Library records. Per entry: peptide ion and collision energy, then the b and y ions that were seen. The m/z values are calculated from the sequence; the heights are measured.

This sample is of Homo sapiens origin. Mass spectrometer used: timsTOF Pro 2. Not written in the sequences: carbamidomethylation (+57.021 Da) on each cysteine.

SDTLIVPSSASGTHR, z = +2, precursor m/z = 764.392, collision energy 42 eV
304.114 338 = b3
417.198 463 = b4
530.282 639 = b5
557.279 999 = y5
629.350 382 = b6
802.380 448 = y8
899.433 962 = y9
900.467 521 = b9
998.501 771 = y10
1111.585 529 = y11
1224.670 404 = y12

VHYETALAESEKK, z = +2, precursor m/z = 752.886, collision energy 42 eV
237.135 416 = b2
275.208 735 = y2
400.198 839 = b3
491.282 512 = y4
529.241 264 = b4
620.325 607 = y5
630.288 607 = b5
691.362 480 = y6
701.325 232 = b6
804.446 496 = y7
814.409 512 = b7
875.483 368 = y8
976.531 999 = y9
1014.489 512 = b9
1105.573 567 = y10
1268.637 999 = y11

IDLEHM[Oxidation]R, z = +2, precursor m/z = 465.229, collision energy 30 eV
229.118 999 = b2
322.154 392 = y2
342.202 492 = b3
459.213 492 = y3
471.245 403 = b4
588.256 445 = y4
608.304 272 = b5
701.340 267 = y5
816.367 424 = y6

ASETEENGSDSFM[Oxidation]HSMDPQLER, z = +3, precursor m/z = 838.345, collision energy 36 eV
288.119 246 = b3
389.167 262 = b4
518.209 128 = b5
630.279 502 = y10++
642.357 486 = y5
761.295 417 = b7
804.843 523 = y13++
818.316 737 = b8
848.359 460 = y14++
876.869 454 = y15++
878.825 545 = b16++
933.891 337 = y16++
936.338 497 = b17++
998.412 999 = y17++
1062.933 502 = y18++
1105.436 470 = b20++
1113.457 278 = y19++
1169.957 331 = b21++

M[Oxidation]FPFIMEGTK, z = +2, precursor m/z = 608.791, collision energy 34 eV
434.225 456 = y4
539.232 468 = b4
565.265 699 = y5
652.316 370 = b5
678.349 358 = y6
825.417 92 = y7
922.470 999 = y8
1069.539 676 = y9

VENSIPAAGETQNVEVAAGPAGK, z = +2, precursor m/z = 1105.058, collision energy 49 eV
229.118 557 = b2
343.161 624 = b3
372.224 557 = y4
429.246 663 = y5
430.193 951 = b4
500.283 375 = y6
543.277 932 = b5
571.320 692 = y7
711.367 346 = b7
782.404 298 = b8
799.431 500 = y9
1012.542 653 = y11
1140.601 327 = y12
1197.575 403 = b12
1410.686 471 = b14
1427.713 480 = y15
1498.750 605 = y16
1539.729 480 = b15
1666.839 999 = y18

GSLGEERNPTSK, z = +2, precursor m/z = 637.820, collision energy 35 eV
315.166 657 = b4
432.245 333 = y4
702.389 477 = y6
729.353 657 = b7
831.432 729 = y7
843.396 999 = b8
960.474 837 = y8
1017.496 189 = y9
1041.496 189 = b10
1128.528 135 = b11
1130.580 531 = y10

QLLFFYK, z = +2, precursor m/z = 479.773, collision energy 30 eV
310.176 67 = y2
457.245 663 = y3
604.313 619 = y4
649.371 447 = b5
717.397 999 = y5
830.481 529 = y6

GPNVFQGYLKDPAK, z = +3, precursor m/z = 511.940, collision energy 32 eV
218.150 357 = y2
269.124 45 = b3
315.203 258 = y3
368.193 294 = b4
430.230 484 = y4
510.280 321 = y9++
515.261 230 = b5
558.325 253 = y5
583.814 999 = y10++
610.309 271 = b11++
633.348 502 = y11++
643.320 316 = b6
671.409 565 = y6
690.370 443 = y12++
834.472 185 = y7
863.405 357 = b8
891.493 520 = y8
976.489 167 = b9
1019.552 217 = y9
1166.620 294 = y10

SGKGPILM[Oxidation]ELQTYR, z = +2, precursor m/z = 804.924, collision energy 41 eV
338.182 752 = y2
427.230 965 = b5
439.230 270 = y3
567.289 999 = y4
653.398 831 = b7
680.373 618 = y5
800.433 853 = b8
809.415 696 = y6
1069.535 707 = y8
1170.619 393 = b11
1182.619 101 = y9
1271.666 539 = b12
1279.672 505 = y10
1336.693 471 = y11

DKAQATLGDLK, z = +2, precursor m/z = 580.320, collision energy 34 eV
260.197 472 = y2
315.166 310 = b3
432.245 519 = y4
443.225 472 = b4
545.329 341 = y5
615.310 999 = b6
646.377 612 = y6
717.414 209 = y7
728.394 503 = b7
845.473 635 = y8
900.442 163 = b9
916.510 658 = y9
1013.526 658 = b10

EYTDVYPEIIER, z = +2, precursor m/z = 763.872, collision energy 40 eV
293.113 282 = b2
304.162 321 = y2
394.161 329 = b3
417.246 173 = y3
509.188 326 = b4
530.330 28 = y4
608.256 303 = b5
756.425 999 = y6
771.320 326 = b6
919.488 476 = y7
997.415 96 = b8
1018.557 122 = y8
1133.584 256 = y9
1223.583 184 = b10
1234.631 191 = y10